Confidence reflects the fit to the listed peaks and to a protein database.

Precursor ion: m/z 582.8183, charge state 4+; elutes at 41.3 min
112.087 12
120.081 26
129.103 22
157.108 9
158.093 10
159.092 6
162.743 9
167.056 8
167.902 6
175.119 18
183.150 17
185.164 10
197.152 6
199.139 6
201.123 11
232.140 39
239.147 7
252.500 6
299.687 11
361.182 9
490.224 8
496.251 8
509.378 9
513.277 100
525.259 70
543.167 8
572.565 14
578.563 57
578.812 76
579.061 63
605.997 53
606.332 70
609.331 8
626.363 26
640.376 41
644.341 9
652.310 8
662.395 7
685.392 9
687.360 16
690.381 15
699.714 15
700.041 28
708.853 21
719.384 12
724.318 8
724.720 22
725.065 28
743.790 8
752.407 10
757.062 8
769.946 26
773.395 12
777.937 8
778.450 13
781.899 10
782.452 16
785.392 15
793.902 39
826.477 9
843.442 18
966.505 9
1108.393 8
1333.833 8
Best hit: RIQDIVGILRDFGAQREEGR - 99%
Mods: none
Calculated mass: 2327.2458 Da
Explained intensity: 67%
Bond coverage: 11 of 19
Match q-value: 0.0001
Species: Homo sapiens
Precursor neutral mass: 2327.244 Da
Stretches of unproven order: I2-Q3, V6-G7, I8-D11, F12-A14, Q15-R16
Peak assignments: 112.087 is imm R-NH3 | 120.081 is imm F | 157.108 is y1-H2O+ | 158.093 is y1-NH3+ | 175.119 is y1+ | 232.140 is y2+ | 361.182 is y3+ | 490.224 is y4+ | 496.251 is b4-NH3+ | 513.277 is b4+ | 525.259 is y9++ | 578.563 is precursor-NH3++++ | 578.812 is precursor-NH3++++ M+1 | 579.061 is precursor-NH3++++ M+2 | 605.997 is y16+++ | 606.332 is y16+++ M+1 | 609.331 is b5-NH3+ | 626.363 is b5+ | 640.376 is b11++ | 644.341 is y17+++ | 652.310 is y11-NH3++ | 699.714 is b18+++ | 708.853 is y12-NH3++ | 724.720 is y19+++ | 777.937 is b14++ | 782.452 is b7+ | 793.902 is y14-NH3++ | 843.442 is y15-NH3++

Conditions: Sample: Homo sapiens. Experimental condition: treatment: untreated. Protein digestion was performed with trypsin. MS/MS on Orbitrap Exploris 240, fragmentation by HCD.